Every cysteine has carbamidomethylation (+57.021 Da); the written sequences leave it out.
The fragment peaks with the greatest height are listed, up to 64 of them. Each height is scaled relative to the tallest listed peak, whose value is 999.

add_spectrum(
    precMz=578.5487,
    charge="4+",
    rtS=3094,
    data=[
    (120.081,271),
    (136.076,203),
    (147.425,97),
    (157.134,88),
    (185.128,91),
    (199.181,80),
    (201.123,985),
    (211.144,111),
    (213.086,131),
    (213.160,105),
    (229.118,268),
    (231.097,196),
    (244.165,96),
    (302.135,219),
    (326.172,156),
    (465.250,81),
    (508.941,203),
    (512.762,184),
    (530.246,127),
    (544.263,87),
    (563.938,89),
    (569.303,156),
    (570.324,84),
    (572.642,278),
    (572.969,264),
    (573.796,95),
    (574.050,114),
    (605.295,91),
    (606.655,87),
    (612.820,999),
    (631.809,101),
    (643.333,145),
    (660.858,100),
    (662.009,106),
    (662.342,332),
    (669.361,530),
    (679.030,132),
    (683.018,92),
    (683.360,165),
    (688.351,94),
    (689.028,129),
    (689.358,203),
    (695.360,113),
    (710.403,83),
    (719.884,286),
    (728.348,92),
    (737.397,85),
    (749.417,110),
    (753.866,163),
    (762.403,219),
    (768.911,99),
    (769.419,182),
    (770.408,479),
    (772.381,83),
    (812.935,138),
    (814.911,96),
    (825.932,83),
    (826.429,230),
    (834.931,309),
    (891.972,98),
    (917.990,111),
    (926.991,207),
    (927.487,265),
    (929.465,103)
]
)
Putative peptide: DITEAIETTISLETARADHPK
Match probability: 99%
Other contenders: none
Mods: none; Calculated monoisotopic mass: 2310.1703 Da
Fragment ions: 612.820 -> y11 2+; 201.123 -> a2; 669.361 -> y12 2+; 770.408 -> y14 2+; 834.931 -> y15 2+; 719.884 -> y13 2+; 229.118 -> b2; 927.487 -> y17 2+ M+1; 302.135 -> TEA internal; 926.991 -> y17 2+; 231.097 -> TE internal; 512.762 -> y9 2+; 569.303 -> y10 2+; 643.333 -> b6; 213.086 -> TE-H2O internal; 530.246 -> b5; 574.050 -> precursor-H2O 4+; 917.990 -> y17-H2O 2+; 244.165 -> y2; 185.128 -> AI internal; 157.134 -> AI-CO internal; 825.932 -> y15-H2O 2+

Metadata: Sample conditions: run type: standard. The method of fragmentation was HCD. Source: synthetic peptides.